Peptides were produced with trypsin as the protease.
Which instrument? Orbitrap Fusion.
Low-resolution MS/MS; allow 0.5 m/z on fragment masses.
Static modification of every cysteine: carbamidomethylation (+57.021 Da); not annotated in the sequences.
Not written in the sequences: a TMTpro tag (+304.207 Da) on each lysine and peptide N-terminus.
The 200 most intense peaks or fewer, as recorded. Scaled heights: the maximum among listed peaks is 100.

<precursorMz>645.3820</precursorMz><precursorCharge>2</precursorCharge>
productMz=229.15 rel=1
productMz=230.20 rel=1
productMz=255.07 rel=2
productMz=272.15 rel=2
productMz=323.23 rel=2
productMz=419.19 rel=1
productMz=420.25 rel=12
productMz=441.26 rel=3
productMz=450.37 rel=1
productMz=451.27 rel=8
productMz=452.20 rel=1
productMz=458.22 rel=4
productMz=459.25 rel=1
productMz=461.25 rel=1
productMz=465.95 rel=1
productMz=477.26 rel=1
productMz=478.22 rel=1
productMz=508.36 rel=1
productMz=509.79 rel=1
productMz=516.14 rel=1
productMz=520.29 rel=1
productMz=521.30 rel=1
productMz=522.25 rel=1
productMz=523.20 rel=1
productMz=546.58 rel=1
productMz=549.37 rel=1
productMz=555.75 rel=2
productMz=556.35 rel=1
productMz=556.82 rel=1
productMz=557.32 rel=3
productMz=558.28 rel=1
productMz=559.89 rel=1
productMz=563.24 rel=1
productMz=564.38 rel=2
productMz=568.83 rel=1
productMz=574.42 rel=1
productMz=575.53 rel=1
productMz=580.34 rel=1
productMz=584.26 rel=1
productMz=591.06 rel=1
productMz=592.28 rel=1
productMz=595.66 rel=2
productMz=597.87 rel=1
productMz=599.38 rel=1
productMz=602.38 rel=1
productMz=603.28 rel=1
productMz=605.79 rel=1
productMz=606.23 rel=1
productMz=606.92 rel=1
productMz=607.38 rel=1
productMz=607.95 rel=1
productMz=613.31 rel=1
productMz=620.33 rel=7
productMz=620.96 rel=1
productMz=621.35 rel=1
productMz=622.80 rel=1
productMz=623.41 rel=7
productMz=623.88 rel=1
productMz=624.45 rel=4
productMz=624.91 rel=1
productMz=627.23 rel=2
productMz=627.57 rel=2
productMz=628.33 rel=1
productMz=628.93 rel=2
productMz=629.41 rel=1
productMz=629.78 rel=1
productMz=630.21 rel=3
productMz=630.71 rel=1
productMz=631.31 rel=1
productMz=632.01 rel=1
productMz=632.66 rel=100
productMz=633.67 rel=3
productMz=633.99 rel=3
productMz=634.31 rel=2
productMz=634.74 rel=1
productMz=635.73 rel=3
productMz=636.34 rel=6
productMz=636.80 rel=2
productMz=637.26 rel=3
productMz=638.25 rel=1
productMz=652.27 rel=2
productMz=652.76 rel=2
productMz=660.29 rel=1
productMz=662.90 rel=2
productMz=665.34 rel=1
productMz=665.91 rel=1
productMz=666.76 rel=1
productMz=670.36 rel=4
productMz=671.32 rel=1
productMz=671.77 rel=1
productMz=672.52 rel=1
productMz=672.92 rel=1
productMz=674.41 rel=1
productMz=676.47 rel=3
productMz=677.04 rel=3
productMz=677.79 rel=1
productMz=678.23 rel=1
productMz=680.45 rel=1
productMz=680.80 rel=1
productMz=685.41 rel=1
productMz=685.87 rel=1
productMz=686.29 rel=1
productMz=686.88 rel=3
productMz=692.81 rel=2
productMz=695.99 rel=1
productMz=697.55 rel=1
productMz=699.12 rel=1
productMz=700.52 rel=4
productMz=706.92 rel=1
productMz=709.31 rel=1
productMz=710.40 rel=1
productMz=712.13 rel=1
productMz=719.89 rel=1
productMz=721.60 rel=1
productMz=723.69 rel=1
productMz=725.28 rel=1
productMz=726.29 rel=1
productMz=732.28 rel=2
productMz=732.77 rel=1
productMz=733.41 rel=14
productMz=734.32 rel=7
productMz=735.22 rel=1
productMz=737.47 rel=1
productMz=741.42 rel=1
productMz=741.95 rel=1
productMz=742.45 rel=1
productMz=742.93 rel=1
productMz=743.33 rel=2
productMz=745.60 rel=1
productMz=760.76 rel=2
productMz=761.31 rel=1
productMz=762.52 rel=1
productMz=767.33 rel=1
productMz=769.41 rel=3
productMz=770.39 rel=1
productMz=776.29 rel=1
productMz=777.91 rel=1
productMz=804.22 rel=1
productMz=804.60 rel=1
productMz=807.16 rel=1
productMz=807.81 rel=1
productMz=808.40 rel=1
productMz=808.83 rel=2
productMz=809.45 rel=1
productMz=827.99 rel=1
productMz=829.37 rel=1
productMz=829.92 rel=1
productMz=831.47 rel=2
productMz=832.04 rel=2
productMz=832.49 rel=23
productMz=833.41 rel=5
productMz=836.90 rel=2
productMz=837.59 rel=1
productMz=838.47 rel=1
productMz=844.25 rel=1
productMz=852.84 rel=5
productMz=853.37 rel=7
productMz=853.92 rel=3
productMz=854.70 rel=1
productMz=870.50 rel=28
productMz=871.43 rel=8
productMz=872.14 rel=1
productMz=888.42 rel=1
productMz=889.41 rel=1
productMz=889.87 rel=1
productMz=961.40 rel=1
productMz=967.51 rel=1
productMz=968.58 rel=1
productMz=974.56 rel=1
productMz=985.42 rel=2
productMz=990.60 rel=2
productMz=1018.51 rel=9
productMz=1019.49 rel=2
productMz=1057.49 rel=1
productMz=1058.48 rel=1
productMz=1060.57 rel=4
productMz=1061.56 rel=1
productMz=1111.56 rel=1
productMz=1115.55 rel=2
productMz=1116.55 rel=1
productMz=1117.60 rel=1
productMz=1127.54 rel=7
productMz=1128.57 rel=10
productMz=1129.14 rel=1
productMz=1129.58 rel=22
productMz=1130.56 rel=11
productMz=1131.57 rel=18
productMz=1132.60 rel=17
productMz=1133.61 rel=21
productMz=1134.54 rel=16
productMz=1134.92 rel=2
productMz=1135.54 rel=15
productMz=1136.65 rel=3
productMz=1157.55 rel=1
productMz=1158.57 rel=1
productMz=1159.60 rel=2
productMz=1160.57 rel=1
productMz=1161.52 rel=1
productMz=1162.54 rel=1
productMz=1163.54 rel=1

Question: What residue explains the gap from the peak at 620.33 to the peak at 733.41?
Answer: Between the peaks lies a gap of 113.08, matching leucine or isoleucine (L/I), for which the residue mass is 113.08.

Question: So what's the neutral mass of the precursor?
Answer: Evaluating 2 × (m/z − 1.00728) gives 1288.749 Da.

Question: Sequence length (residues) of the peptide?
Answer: 8 amino acid residues.

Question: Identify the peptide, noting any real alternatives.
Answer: DTVIVWPR
Posterior probability: 0.99

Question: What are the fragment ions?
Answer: 458.22 [y3]; 557.32 [y4]; 670.36 [y5]; 769.41 [y6]; 870.50 [y7]; 420.25 [b1]; 620.33 [b3]; 733.41 [b4]; 832.49 [b5]; 1018.51 [b6]; 1115.55 [b7]; 255.07 [y2-NH3]; 441.26 [y3-NH3]; 636.34 [parent-H2O++]; 459.25 [y3 M+1]; 558.28 [y4 M+1]; 671.32 [y5 M+1]; 734.32 [b4 M+1]; 770.39 [y6 M+1]; 833.41 [b5 M+1]; 871.43 [y7 M+1]; 1019.49 [b6 M+1]; 1116.55 [b7 M+1]